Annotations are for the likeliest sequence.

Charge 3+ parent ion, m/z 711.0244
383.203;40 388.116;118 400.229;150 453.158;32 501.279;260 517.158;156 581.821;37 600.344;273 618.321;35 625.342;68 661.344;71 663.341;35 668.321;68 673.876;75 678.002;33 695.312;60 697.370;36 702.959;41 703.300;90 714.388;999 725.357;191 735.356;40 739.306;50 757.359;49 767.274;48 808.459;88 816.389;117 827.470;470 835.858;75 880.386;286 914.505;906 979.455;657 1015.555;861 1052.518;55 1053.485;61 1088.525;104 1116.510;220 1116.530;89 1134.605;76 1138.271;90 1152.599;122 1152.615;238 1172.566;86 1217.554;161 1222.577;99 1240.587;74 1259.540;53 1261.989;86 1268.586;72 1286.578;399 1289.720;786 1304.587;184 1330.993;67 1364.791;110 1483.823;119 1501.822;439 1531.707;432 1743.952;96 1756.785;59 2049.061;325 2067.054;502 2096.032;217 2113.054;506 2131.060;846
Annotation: y3+ (400.229), y4+ (501.279), y5+ (600.344), y6+ (714.388), y7+ (827.470), y8+ (914.505), y9+ (1015.555), y10+ (1152.615), y13+ (1501.822), y15+ (1743.952), b3+ (388.116), b4+ (517.158), b7+ (880.386), b8+ (979.455), b9+ (1116.510), b10+ (1217.554), b11+ (1304.587), b13+ (1531.707), y3-NH3+ (383.203), y6-NH3+ (697.370), y10-H2O+ (1134.605), y12-H2O++ (673.876), y13-H2O+ (1483.823), b4-CH4SO+ (453.158), b6-CH4SO+ (703.300), b7-CH4SO+ (816.389), b9-CH4SO+ (1052.518), b11-CH4SO+ (1240.587), b11-H2O+ (1286.578), b13-H2O++ (757.359), a9+ (1088.525), precursor+ (2131.060)
Proposed peptide: [-17.0265]-QEM[+15.9949]ELHLVHTSINVTPQR (prob. 99%)
Modified residues: cyclisation to pyroglutamate on the N-terminus and oxidation on M3 | Elemental formula: C91H147N27O30S | Calculated mass: 2130.0528 Da | Error: -0.7 ppm | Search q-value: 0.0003 | Precursor neutral mass: 2130.051 Da | Residues whose order the peaks leave open: Q1-M3, H6-L7, P16-R18

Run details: The biological material was derived from Physcomitrium patens. The sample was digested using trypsin. Acquisition was done on LTQ Orbitrap Velos.